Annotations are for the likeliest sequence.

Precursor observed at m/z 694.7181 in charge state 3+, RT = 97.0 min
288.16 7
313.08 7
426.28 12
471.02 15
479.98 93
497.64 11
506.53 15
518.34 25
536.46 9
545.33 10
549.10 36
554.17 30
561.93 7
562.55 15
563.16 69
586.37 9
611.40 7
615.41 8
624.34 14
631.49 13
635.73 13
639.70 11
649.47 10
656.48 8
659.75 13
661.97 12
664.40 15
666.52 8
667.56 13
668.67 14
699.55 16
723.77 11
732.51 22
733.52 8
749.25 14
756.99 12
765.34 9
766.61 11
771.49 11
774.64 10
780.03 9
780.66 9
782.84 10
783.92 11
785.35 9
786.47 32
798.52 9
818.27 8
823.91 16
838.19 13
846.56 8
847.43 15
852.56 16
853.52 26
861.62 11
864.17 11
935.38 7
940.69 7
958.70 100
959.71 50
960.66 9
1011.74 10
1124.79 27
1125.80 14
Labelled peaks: 518.34 y4, 631.49 y5, 732.51 y6, 861.62 y7, 958.70 y8, 479.98 y8 2+, 536.46 y9 2+, 749.25 y13 2+, 864.17 y15 2+, 586.37 b6, 699.55 b7, 1011.74 b10, 506.53 b10 2+, 1124.79 b11, 563.16 b11 2+, 611.40 b12 2+, 554.17 b11-H2O 2+, 733.52 y6 M+1, 959.71 y8 M+1, 1125.80 b11 M+1
Candidates, best first:
1. GKGLTEIPTNLPETITEIR (0.99)
PTMs: none; Molecular formula: C91H156N24O31; Calculated monoisotopic mass: 2081.1368 Da; Error: -2.1 ppm; Matched intensity: 51%; Bond coverage: 9 of 18; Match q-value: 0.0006; Protein match: Slit homolog 2 protein (SLIT2, A0A8V0Y6V4); Protein positions: 291-309; Organism: Gallus gallus; Observed mass: 2081.132 Da; Residues whose order the peaks leave open: G1-L4, T5-E6, P8-N10, T16-R19

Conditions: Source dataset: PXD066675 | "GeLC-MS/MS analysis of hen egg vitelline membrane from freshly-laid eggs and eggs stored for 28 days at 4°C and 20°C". The sample is from Gallus gallus. Experimental condition: strain: Lohmann Tradition laying hens; material: egg vitelline membrane; time: 28 days storage; treatment: storage at 20 °C. Enzyme: trypsin. The peptides were measured on LTQ Orbitrap Velos. Low-resolution MS/MS; allow 0.5 m/z on fragment masses.